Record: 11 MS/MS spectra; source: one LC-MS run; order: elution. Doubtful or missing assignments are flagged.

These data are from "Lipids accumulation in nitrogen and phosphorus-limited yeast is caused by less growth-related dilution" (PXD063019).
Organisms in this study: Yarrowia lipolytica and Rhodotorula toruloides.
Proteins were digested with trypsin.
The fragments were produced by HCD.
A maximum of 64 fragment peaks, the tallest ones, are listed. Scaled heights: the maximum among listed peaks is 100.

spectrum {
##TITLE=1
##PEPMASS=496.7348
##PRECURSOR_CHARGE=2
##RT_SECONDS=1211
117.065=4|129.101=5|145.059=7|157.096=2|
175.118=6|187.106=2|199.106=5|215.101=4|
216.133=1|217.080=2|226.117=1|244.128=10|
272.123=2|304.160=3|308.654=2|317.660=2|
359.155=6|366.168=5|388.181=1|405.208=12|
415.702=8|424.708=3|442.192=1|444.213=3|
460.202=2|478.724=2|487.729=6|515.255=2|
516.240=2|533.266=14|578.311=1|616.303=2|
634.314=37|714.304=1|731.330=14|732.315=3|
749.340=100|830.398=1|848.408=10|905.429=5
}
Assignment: SGVDTQTER
Confidence: 0.99
Modifications: none; Error: -2.0 ppm; Stretches of unproven order: none
Labelled peaks:
749.340,y6
634.314,y5
731.330,y6-H2O
533.266,y4
405.208,y3
848.408,y7
244.128,b3
415.702,y7-H2O^2+
145.059,b2
487.729,precursor-H2O^2+
359.155,b4
175.118,y1
905.429,y8
366.168,y6-H2O^2+
129.101,GV-CO internal
215.101,VD internal
117.065,a2
304.160,y2
424.708,y7^2+
732.315,y6-NH3
444.213,y8-H2O^2+
308.654,y5-H2O^2+
272.123,GVD internal
157.096,GV internal
187.106,VD-CO internal
616.303,y5-H2O
516.240,y4-NH3
515.255,y4-H2O
460.202,b5
217.080,DT internal
317.660,y5^2+
442.192,b5-H2O
830.398,y7-H2O
226.117,b3-H2O
216.133,a3
388.181,y3-NH3

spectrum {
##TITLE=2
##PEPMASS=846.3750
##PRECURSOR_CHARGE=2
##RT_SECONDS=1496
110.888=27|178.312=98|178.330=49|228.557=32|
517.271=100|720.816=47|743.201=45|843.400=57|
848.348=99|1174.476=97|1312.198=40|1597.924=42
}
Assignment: ARFDAGDDPNDPTSGR picked at isotope +1
Confidence: 0.60
Next best: another sequence or form, 0.40
Labelled peaks:
517.271,y5
848.348,b8
1174.476,b11
843.400,y8

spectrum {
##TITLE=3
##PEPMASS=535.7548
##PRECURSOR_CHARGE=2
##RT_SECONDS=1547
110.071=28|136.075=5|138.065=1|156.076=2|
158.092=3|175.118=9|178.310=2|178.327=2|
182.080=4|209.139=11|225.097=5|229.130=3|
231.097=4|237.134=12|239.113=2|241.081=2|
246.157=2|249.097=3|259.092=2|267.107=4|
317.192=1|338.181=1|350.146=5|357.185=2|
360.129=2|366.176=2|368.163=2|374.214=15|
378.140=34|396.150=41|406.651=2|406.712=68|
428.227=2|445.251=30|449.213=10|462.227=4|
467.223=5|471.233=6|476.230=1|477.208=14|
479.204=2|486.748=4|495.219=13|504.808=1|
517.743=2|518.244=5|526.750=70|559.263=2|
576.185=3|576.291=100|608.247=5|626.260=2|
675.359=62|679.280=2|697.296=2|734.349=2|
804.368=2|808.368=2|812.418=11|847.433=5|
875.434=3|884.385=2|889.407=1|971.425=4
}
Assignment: EEHVMAGAAR
Confidence: 0.99
Modifications: none; Error: -2.3 ppm; Stretches of unproven order: none
Labelled peaks:
576.291,y6
526.750,precursor-H2O^2+
406.712,y8^2+
675.359,y7
396.150,b3
378.140,b3-H2O
445.251,y5
110.071,immonium H
374.214,y4
477.208,b4-H2O
495.219,b4
237.134,HV internal
209.139,HV-CO internal
812.418,y8
175.118,y1
471.233,y9^2+
467.223,a4
608.247,b5-H2O
231.097,a2
267.107,EH internal
462.227,y9-H2O^2+
229.130,y2-NH3
158.092,y1-NH3
249.097,EH-H2O internal
246.157,y2
366.176,EHV internal
697.296,b6
626.260,b5
241.081,b2-H2O
357.185,y4-NH3
428.227,y5-NH3
679.280,b6-H2O
259.092,b2
239.113,EH-CO internal
559.263,y6-NH3
317.192,y3
338.181,y7^2+

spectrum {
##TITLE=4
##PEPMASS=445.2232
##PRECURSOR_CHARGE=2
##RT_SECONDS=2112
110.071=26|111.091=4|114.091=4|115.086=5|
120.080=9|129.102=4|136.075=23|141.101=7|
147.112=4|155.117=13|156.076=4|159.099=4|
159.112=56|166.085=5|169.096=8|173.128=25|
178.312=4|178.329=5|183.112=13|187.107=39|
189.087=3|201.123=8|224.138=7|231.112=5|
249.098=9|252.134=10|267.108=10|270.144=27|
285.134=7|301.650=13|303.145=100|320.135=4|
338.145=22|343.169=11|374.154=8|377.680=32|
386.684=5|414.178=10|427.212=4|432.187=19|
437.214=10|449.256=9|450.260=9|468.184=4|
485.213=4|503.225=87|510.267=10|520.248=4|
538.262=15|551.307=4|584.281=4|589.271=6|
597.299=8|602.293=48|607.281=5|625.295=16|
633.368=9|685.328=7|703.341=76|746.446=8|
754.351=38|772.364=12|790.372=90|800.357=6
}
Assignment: VSTVAEHF
Confidence: 0.99
Modifications: none; Error: -2.6 ppm; Stretches of unproven order: none
Labelled peaks:
303.145,y2
790.372,y7
503.225,y4
703.341,y6
159.112,a2
602.293,y5
187.107,b2
270.144,b3-H2O
110.071,immonium H
173.128,TV-CO internal
338.145,AEH internal
432.187,y3
301.650,y5^2+
183.112,TV-H2O internal
772.364,y7-H2O
343.169,y6-H2O^2+
414.178,y3-H2O
267.108,EH internal
437.214,VAEH internal
249.098,EH-H2O internal
120.080,immonium F
201.123,TV internal
169.096,b2-H2O
285.134,y2-H2O
685.328,y6-H2O
166.085,y1
386.684,y7-H2O^2+
485.213,y4-H2O
584.281,y5-H2O
320.135,AEH-H2O internal
189.087,ST internal

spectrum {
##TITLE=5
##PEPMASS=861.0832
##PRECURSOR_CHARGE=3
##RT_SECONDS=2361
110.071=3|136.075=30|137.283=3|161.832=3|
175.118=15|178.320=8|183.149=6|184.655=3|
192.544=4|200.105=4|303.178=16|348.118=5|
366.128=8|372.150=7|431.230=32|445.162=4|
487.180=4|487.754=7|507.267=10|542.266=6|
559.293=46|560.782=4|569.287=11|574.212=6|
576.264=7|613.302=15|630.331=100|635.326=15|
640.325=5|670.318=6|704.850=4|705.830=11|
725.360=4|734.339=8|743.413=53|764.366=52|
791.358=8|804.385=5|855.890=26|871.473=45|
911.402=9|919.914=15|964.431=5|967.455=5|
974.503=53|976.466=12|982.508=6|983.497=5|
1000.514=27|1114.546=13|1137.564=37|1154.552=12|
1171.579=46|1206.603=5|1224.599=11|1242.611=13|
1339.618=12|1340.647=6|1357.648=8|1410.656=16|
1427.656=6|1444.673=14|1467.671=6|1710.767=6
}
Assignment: GIHAQQEPLYSDAGNEQIAQQQR
Confidence: 0.99
Modifications: none; Error: -1.5 ppm; Stretches of unproven order: G1-I2, H3-Q5, P8-L9
Labelled peaks:
630.331,y5
743.413,y6
974.503,b9
764.366,b7
559.293,y4
1171.579,y10
871.473,y7
1137.564,b10
431.230,y3
136.075,immonium Y
1000.514,y8
855.890,b16^2+
1410.656,b13
303.178,y2
175.118,y1
919.914,b17^2+
613.302,y5-NH3
635.326,b6
1444.673,y13
1114.546,y9
1242.611,y11
1339.618,b12
976.466,b18^2+
1154.552,y10-NH3
569.287,b10^2+
705.830,b13^2+
1224.599,b11
507.267,b5
911.402,b17-NH3^2+
366.128,YSD internal
1357.648,y12
734.339,b14^2+
791.358,b15^2+
487.754,b9^2+
372.150,NEQ internal
576.264,PLYSD internal
1467.671,b14
542.266,y4-NH3
982.508,y8-H2O
1710.767,b16
670.318,b12^2+
1427.656,y13-NH3
967.455,b18-H2O^2+
1206.603,b11-H2O
804.385,y21^3+
983.497,y8-NH3
348.118,YSD-H2O internal
560.782,b10-NH3^2+
110.071,immonium H

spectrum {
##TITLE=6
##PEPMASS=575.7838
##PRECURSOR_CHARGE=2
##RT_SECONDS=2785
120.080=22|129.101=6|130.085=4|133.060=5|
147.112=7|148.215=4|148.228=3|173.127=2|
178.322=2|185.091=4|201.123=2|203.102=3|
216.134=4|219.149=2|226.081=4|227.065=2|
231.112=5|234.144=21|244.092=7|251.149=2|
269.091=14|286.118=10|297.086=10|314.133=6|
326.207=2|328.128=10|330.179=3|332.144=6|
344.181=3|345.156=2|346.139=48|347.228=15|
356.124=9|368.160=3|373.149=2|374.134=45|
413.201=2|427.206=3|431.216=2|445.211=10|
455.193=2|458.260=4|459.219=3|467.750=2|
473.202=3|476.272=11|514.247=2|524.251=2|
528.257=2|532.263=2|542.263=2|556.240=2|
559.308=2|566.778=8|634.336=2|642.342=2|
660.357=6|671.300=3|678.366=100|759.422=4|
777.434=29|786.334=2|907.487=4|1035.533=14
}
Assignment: no peptide assigned

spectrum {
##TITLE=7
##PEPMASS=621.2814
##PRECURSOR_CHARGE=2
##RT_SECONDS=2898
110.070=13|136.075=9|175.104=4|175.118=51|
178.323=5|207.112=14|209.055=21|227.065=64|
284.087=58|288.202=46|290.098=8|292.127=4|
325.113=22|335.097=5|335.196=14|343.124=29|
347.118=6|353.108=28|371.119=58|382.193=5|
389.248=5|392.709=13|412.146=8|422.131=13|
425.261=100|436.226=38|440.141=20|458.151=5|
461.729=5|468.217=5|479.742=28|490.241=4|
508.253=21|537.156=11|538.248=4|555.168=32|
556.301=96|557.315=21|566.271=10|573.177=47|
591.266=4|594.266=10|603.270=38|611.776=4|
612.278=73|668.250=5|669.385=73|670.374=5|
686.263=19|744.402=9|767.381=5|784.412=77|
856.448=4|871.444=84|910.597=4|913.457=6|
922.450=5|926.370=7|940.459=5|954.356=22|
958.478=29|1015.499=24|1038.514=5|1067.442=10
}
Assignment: EN[-17.0265]GSSDLMHLR
Confidence: 0.75
Next best: another sequence or form, 0.25
Labelled peaks:
425.261,y3
556.301,y4
871.444,y7
784.412,y6
669.385,y5
612.278,precursor-H2O^2+
227.065,b2
371.119,b4
284.087,b3
175.118,y1
573.177,b6
288.202,y2
436.226,y7^2+
555.168,b6-H2O
958.478,y8
343.124,a4
479.742,y8^2+
353.108,b4-H2O
1015.499,y9
954.356,b9
209.055,b2-H2O
508.253,y9^2+
440.141,b5-H2O
686.263,b7
335.196,y5^2+
392.709,y6^2+
110.070,immonium H
1067.442,b10
290.098,SSD internal
926.370,a9
347.118,GSSD internal
668.250,b7-H2O
382.193,LMH internal
458.151,b5
767.381,y6-NH3
940.459,y8-H2O

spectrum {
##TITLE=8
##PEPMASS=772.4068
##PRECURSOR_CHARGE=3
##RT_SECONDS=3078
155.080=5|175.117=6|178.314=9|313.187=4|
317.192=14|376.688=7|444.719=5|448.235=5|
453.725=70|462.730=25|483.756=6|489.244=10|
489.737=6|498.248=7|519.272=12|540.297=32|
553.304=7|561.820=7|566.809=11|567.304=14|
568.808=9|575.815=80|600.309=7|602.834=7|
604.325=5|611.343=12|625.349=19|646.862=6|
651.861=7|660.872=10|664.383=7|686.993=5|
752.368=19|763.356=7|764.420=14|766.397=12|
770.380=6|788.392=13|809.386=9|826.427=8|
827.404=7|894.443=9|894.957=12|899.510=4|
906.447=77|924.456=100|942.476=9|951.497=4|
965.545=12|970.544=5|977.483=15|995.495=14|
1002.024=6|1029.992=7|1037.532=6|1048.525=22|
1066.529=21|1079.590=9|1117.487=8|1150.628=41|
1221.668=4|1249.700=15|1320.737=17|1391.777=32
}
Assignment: unidentified

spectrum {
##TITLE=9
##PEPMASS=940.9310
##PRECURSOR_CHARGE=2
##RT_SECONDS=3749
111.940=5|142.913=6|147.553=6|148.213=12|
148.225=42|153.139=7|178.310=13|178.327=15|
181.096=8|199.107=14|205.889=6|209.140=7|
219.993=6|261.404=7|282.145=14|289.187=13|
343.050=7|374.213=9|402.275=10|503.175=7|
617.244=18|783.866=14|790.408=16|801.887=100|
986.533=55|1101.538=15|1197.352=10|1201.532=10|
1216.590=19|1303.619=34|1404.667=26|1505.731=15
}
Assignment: YN[+0.9840]PTTSDDPVMQELAAK
Confidence: 0.90
Modifications: deamidation on N2; Error: -1.9 ppm; Stretches of unproven order: Y1-N2, P3-T4, P9-V10, M11-E13, A15-K17
Labelled peaks:
801.887,y15^2+
986.533,y9
1303.619,y12
1404.667,y13
1216.590,y11
617.244,PTTSDD internal
790.408,y7
199.107,PT internal
289.187,y3
402.275,y4
181.096,PT-H2O internal

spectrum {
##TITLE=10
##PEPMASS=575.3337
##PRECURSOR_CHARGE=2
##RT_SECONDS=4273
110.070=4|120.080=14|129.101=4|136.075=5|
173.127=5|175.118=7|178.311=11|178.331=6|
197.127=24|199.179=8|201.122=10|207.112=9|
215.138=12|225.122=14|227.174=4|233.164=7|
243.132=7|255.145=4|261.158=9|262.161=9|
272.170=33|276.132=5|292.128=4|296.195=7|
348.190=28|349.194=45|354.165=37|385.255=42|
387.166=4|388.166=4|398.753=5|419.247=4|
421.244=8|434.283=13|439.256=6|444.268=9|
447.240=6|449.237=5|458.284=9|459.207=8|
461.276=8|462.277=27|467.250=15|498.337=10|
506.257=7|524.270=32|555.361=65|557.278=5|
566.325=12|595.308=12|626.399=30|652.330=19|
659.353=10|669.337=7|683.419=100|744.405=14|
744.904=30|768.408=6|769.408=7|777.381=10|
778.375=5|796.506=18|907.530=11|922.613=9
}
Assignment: EIE[-18.0106]LGAGILPR
Confidence: 0.45
Next best: E[-18.0106]IELGAGILPR, 0.45
Labelled peaks, assuming the first:
683.419,y7
555.361,y5
385.255,y3
354.165,b3
272.170,y2
524.270,b5
626.399,y6
652.330,b7
796.506,y8
467.250,b4
225.122,b2-H2O
215.138,a2
566.325,precursor-H2O^2+
595.308,b6
907.530,y9
498.337,y4
199.179,IL-CO internal
506.257,b5-H2O
175.118,y1
243.132,b2
439.256,a4
398.753,y8^2+
449.237,b4-H2O
255.145,y2-NH3
227.174,IL internal

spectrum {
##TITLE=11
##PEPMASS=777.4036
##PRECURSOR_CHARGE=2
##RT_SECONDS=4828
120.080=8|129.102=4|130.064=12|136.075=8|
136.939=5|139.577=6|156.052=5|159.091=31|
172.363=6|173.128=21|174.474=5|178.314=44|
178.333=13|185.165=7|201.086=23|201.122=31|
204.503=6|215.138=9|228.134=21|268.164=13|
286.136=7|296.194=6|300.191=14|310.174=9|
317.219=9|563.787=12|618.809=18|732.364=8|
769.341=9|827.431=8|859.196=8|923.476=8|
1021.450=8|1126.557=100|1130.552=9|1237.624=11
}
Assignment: SLVQPFLDNMVYK
Confidence: 0.80
Next best: another sequence or form, 0.20
Labelled peaks:
1126.557,y9
201.122,b2
173.128,a2
228.134,VQ internal
618.809,y10-H2O^2+
300.191,b3
563.787,y9^2+
769.341,y6
310.174,y2
120.080,immonium F
136.075,immonium Y
129.102,y1-H2O